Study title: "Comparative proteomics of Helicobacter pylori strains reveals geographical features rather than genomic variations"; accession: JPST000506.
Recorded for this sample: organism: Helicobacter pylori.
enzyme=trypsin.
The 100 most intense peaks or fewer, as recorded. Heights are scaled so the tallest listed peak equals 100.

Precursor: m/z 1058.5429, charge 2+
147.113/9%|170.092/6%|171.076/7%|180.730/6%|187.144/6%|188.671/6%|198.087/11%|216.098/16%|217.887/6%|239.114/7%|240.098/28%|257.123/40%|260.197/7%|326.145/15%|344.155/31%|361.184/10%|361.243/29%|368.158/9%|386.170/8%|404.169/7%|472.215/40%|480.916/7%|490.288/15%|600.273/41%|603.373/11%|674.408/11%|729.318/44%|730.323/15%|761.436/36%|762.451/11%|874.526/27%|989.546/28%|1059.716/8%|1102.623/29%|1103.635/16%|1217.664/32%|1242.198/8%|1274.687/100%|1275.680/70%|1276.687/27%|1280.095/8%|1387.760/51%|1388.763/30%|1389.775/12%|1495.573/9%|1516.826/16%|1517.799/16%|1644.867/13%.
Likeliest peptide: [+57.0215]-ASQQQELGDLDLSALETLK
Match confidence: fair
Not ruled out: none close
Annotated peaks: y1+ at 147.113 | y2+ at 260.197 | y3+ at 361.243 | y4+ at 490.288 | y5+ at 603.373 | y6+ at 674.408 | y7+ at 761.436 | y8+ at 874.526 | y9+ at 989.546 | y10+ at 1102.623 | y11+ at 1217.664 | y12+ at 1274.687 | y13+ at 1387.760 | y14+ at 1516.826 | y15+ at 1644.867 | b2+ at 216.098 | b3+ at 344.155 | b4+ at 472.215 | b5+ at 600.273 | b6+ at 729.318 | b2-H2O+ at 198.087 | b3-H2O+ at 326.145 | int QQ at 257.123 | int QQE-H2O at 368.158 | int QQE at 386.170 | b6+ isotope at 730.323 | y7+ isotope at 762.451 | y10+ isotope at 1103.635 | y12+ isotope at 1275.680 | y12+ 2nd isotope at 1276.687 | y13+ isotope at 1388.763 | y13+ 2nd isotope at 1389.775